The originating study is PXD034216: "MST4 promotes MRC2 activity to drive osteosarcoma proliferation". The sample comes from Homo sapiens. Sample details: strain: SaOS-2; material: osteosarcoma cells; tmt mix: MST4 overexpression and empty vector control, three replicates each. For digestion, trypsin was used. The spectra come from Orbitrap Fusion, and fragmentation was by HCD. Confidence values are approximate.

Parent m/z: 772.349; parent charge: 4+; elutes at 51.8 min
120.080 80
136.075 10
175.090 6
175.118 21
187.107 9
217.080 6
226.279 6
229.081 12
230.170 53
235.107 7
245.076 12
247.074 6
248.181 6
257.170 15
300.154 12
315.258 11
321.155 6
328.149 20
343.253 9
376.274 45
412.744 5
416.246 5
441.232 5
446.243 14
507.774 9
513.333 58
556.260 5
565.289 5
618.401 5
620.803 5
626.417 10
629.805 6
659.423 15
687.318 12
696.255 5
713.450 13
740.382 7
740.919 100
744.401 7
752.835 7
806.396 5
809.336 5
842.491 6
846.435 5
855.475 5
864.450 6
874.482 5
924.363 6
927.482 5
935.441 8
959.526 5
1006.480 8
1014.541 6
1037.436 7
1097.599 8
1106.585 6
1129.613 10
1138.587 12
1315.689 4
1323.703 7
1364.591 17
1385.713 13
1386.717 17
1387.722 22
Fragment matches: 376.27 (y1 +K(tmt)), 513.33 (y2 +H), 257.17 (y2++), 626.42 (y3 +I), 713.45 (y4 +S), 842.49 (y5 +E), 1014.54 (y7 +GD), 507.77 (y7++), 565.29 (y8++ +D), 629.81 (y9++ +E), 687.32 (y10++ +D), 752.84 (y11++ +M), 229.08 (b2 +(ac)-AD), 328.15 (b3 +V), 441.23 (b4 +L), 556.26 (b5 +D), 806.40 (b7 +LH), 935.44 (b8 +E), 1006.48 (b9 +A), 1364.59 (b13), 412.74 (y5-H2O++), 620.80 (y9-H2O++), 300.15 (a3), 217.08 (int. ES), 245.08 (int. ED), 247.07 (int. MD), 120.08 (imm(F)), 230.17 (intact tag)
Best candidate: (ac)-ADVLDLHEAGGEDFAMDEDGDESIHK(tmt) (secure, 99%)
Explained intensity: 53% | Backbone bonds with an ion: 18 of 25 | Protein: RNA-binding protein 8A (RBM8A, Q9Y5S9) | Residues: 2-27 | Residues the ladder does not order: A1-D2, L6-H7, G10-D13, F14-A15, G20-D21